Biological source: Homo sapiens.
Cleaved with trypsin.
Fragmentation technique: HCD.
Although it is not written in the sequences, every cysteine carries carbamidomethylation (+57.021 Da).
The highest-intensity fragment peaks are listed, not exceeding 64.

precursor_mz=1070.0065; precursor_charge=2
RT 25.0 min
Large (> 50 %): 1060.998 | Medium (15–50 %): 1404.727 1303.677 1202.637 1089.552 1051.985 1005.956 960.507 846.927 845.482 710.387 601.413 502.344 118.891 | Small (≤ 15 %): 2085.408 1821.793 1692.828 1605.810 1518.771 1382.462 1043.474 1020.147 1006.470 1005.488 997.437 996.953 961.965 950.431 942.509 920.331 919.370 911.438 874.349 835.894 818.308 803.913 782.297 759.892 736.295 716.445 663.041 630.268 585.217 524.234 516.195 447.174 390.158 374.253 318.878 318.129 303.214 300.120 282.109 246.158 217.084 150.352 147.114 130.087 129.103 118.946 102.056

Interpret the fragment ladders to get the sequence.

The precursor appears at m/z 1070.0065 with charge 2+; its neutral mass is 2137.998 Da.

In the y series, reading runs from the C-terminus and begins at water plus a proton (19.018):
y1 147.114: +128.096 = K
y2 303.214: +156.100 = R
y3 374.253: +71.039 = A
y4 502.344: +128.091 = K
y5 601.413: +99.069 = V
y6 716.445: +115.032 = D
y7 845.482: +129.037 = E
y8 960.507: +115.025 = D
y9 1089.552: +129.045 = E
y10 1202.637: +113.085 = L/I
y11 1303.677: +101.040 = T
y12 1404.727: +101.050 = T
y13 1518.771: +114.044 = N
y14 1605.810: +87.039 = S
y15 1692.828: +87.018 = S
Intact peptide (MH+) less the final y ion: 446.18 = a gap, not read here

b ladder as read from the N-terminus, with a proton (1.007) as the base:
b2 217.084: +216.077 = possibly D + T, or E + S
b3 318.129: +101.045 = T
b4 447.174: +129.045 = E

From these steps alone: [gap 216.077]TESSNTTLEDEDVKARK. I and L are not distinguished.

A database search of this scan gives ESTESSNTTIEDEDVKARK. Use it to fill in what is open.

Gap 216.077 -> ES (216.075)
Peptide mass: 2137.997 Da (calculated).

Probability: 99%
Matched peaks: {"y1": 147.114, "y2": 303.214, "y3": 374.253, "y4": 502.344, "y5": 601.413, "y6": 716.445, "y7": 845.482, "y8": 960.507, "y9": 1089.552, "y10": 1202.637, "y11": 1303.677, "y12": 1404.727, "y13": 1518.771, "y13++": 759.892, "y14": 1605.810, "y15": 1692.828, "y15++": 846.927, "y16++": 911.438, "y17++": 961.965, "y18++": 1005.488, "b2": 217.084, "b3": 318.129, "b4": 447.174, "b18++": 996.953, "y1-H2O": 129.103, "y1-NH3": 130.087, "y8-H2O": 942.509, "b3-H2O": 300.120, "b5-H2O": 516.195, "b8-H2O": 818.308, "b9-H2O": 919.370, "b9-NH3": 920.331, "a1": 102.056, "precursor-H2O++": 1060.998, "int SSNT": 390.158}